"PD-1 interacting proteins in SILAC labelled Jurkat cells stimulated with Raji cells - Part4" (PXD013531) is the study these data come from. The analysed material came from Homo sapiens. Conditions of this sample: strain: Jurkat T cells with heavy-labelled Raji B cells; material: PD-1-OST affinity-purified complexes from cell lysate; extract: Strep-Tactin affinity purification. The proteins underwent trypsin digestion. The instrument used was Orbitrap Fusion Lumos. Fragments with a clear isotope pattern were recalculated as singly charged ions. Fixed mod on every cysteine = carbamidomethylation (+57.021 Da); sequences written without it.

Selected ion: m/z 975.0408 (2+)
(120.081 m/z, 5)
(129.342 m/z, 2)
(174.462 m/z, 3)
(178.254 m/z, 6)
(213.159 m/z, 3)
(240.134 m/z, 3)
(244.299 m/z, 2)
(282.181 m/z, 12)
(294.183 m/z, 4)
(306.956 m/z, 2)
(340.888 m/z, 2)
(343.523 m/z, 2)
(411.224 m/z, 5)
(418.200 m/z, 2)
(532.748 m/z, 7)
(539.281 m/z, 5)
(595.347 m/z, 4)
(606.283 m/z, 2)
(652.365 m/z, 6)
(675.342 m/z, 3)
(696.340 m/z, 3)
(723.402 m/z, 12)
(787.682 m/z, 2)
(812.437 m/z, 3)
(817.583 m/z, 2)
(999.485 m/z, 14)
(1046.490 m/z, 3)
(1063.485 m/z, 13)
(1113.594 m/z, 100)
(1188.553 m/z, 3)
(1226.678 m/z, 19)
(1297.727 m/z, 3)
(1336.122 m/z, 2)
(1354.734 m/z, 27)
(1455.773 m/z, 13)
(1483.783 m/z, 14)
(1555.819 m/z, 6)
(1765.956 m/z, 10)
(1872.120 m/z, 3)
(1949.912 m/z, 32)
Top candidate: IAPLAEGALPYNLAELQR[Label:13C(6)15N(4)]
Conf.: high
Modified residues: a heavy SILAC label on R18
Elemental formula: C82[13C]6H143N19[15N]4O26
Calculated mass: 1948.0657 Da
Precursor mass error: +0.7 ppm
Matched intensity: 57%
Bond coverage: 6 of 17
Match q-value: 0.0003
Protein: Electrogenic aspartate/glutamate antiporter SLC25A12, mitochondrial (SLC25A12, O75746)
Taxon: Homo sapiens
Observed mass: 1948.067 Da
Peak assignments:
1113.594	y9
1354.734	y12
1226.678	y10
1483.783	y13
282.181	b3
723.402	b8
652.365	b7
411.224	int(PLAE)
539.281	int(PLAEGA)
595.347	b6
1297.727	y11